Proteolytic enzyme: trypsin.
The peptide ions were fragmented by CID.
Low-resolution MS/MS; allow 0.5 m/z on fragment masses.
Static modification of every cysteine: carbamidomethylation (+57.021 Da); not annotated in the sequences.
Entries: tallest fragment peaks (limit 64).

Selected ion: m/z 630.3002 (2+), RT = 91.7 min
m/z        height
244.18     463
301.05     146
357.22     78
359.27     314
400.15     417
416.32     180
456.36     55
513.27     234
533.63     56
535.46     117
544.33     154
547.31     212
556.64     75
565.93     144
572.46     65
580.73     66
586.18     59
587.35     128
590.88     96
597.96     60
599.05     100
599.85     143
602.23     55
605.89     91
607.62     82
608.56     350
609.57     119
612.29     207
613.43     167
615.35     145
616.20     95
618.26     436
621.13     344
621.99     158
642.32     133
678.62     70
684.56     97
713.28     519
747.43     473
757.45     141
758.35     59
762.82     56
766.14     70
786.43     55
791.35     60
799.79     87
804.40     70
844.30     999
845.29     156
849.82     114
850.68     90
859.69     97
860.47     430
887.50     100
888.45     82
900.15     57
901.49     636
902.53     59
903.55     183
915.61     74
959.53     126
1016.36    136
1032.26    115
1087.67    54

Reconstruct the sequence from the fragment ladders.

With a charge of 2+, the precursor at m/z 630.3002 amounts to 1258.586 Da as a neutral molecule.

With water plus a proton (19.018) as the starting point, the y ladder from the C-terminus reads:
y2 244.18: +225.16 = a gap, perhaps K/Q + P
y3 359.27: +115.09 = D
y4 416.32: +57.05 = G
y5 547.31: +130.99 = M
y6 618.26: +70.95 = A
y7 747.43: +129.17 = E
y8 860.47: +113.04 = L/I
y9 959.53: +99.06 = V
y10 1087.67: +128.14 = K/Q
From the last y ion up to MH+: 171.92 = a gap, perhaps A + T, or D + G

With a proton (1.007) as the starting point, the b ladder from the N-terminus reads:
b2 301.05: +300.04 = a gap, perhaps H + Y, or N + W
b3 400.15: +99.10 = V
b4 513.27: +113.12 = L/I
b5 642.32: +129.05 = E
b6 713.28: +70.96 = A
b7 844.30: +131.02 = M
b8 901.49: +57.19 = G
b9 1016.36: +114.87 = D
What remains between the final b ion and the whole peptide (MH+, less water)? 225.22 = a gap, perhaps K/Q + P

From these steps alone: (171.92 Da)(K/Q)VLEAMGD(225.16 Da). I and L are not distinguished.

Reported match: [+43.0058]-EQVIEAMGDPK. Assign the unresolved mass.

[+43.0058]-E accounts for the 171.92 gap (calc. 172.048).
PK accounts for the 225.16 gap (calc. 225.148).
Total: 1258.586 Da calculated, 1258.586 Da from the precursor.

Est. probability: 0.90
Interpreted peaks:
244.18	y2+
301.05	b2+
359.27	y3+
400.15	b3+
416.32	y4+
513.27	b4+
544.33	y10++
547.31	y5+
618.26	y6+
621.13	precursor-H2O++
642.32	b5+
713.28	b6+
747.43	y7+
844.30	b7+
845.29	b7+ M+1
860.47	y8+
901.49	b8+
902.53	b8+ M+1
959.53	y9+
1016.36	b9+
1087.67	y10+